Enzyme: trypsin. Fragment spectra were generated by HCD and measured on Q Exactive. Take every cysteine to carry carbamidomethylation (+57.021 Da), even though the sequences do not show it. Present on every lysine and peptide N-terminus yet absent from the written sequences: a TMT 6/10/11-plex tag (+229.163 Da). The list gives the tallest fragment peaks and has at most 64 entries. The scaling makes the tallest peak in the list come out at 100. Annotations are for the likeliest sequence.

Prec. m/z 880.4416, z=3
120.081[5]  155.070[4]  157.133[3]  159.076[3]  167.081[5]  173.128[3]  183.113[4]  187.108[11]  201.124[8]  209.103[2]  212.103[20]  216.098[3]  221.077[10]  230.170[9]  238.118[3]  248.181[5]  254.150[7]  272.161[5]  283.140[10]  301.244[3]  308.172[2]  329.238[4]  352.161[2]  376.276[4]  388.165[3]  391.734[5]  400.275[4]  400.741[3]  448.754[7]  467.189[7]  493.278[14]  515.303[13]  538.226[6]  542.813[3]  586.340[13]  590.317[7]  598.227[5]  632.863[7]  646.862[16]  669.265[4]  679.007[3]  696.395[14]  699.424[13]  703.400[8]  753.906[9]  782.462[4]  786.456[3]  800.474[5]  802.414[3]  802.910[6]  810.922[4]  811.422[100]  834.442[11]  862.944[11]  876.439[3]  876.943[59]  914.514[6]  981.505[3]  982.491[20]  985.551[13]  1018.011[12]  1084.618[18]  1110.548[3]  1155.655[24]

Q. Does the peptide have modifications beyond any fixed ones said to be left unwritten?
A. No, none.

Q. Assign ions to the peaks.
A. 159.076 -> int. SA, 173.128 -> int. LS-CO, 183.113 -> int. LS-H2O, 201.124 -> int. LS, 209.103 -> int. AH, 212.103 -> int. PN, 216.098 -> int. TN, 221.077 -> y2, 230.170 -> cleaved tag, 254.150 -> int. ALS-H2O, 272.161 -> int. ALS, 283.140 -> int. PNA, 301.244 -> a1, 308.172 -> int. VAH, 329.238 -> b1, 352.161 -> int. HVD, 400.275 -> b2, 467.189 -> int. HVDD, 515.303 -> b3, 586.340 -> b4, 646.862 -> b11 2+, 696.395 -> b12 2+, 699.424 -> b5, 753.906 -> b13 2+, 782.462 -> b6-H2O, 800.474 -> b6, 802.414 -> b14-H2O 2+, 802.910 -> b14-NH3 2+, 811.422 -> b14 2+, 876.943 -> b15 2+, 914.514 -> b7, 982.491 -> b17 2+, 985.551 -> b8, 1018.011 -> b18 2+, 1084.618 -> b9, 1155.655 -> b10

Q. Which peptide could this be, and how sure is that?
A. {"VADALTNAVAHVDDMPNALSALSD": "99%"}

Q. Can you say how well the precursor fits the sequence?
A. Calculated m/z: 880.4443; error: -3.1 ppm.

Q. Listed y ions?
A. y2.

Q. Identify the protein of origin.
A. Hemoglobin subunit alpha (HBA1, P69905), residues 63 to 86.